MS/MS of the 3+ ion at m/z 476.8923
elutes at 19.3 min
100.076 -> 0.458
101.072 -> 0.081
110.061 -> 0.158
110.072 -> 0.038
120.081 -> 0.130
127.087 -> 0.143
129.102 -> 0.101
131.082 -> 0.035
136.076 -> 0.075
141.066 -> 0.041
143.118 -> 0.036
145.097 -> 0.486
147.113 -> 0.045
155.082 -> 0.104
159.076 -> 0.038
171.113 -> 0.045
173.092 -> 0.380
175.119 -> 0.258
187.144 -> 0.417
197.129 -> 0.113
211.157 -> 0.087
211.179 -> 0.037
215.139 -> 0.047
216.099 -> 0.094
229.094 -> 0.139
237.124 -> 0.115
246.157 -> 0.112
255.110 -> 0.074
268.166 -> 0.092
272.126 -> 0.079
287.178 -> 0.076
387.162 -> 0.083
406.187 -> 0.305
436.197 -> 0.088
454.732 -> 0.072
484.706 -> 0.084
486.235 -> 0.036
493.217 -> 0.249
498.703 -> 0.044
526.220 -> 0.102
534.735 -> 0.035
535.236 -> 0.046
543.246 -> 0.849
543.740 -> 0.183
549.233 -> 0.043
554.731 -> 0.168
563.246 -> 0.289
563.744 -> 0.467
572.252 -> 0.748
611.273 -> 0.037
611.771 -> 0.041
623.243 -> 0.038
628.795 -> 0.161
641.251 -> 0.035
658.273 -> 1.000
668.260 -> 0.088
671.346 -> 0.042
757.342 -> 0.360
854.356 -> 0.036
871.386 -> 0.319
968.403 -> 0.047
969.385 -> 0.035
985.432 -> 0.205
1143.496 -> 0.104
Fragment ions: 658.27 [y5]; 543.25 [y4]; 572.25 [y10²⁺]; 145.10 [a2]; 563.74 [y10-NH3²⁺]; 187.14 [internal TI-CO]; 173.09 [b2]; 757.34 [y6]; 871.39 [y7]; 406.19 [y3]; 563.25 [y10-H2O²⁺]; 175.12 [y1]; 493.22 [y8²⁺]; 985.43 [y8]; 543.74 [y9²⁺]; 628.80 [y11²⁺]; 229.09 [internal NN]; 197.13 [internal TI-H2O]; 246.16 [y2]; 155.08 [b2-H2O]; 1143.50 [y10]; 526.22 [y4-NH3]; 216.10 [internal TN]; 268.17 [b3-H2O]; 436.20 [y7²⁺]; 484.71 [y8-NH3²⁺]; 387.16 [internal GTNN]; 272.13 [y4²⁺]; 215.14 [internal TI]; 968.40 [y8-NH3]; 535.24 [y9-H2O²⁺ isotope]; 171.11 [internal IG]; 141.07 [internal GT-H2O]; 159.08 [internal GT]; 110.07 [immonium H]; 854.36 [y7-NH3]; 143.12 [internal IG-CO]; 131.08 [internal GT-CO]; 534.74 [y9-H2O²⁺]; 641.25 [y5-NH3]
First choice: ATIGTNNVDHC[+57.0215]AR 0.99
Modifications: carbamidomethylation on C11
Molecular formula: C56H93N21O21S
Calculated monoisotopic mass: 1427.6576 Da
Mass error: -1.7 ppm
Intensity explained: 79%
Bond coverage: 11 of 12
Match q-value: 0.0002
Observed mass: 1427.655 Da
Order taken from the database: A1-T2

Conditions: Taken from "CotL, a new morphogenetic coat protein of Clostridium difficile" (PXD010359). This one is from Clostridioides difficile 630. Sample details: strain: 630; material: spores; extract: total spore proteins, urea 8 M. The protein sample was treated with trypsin for digestion. The peptide ions were fragmented by HCD; the mass spectrometer was Q Exactive HF.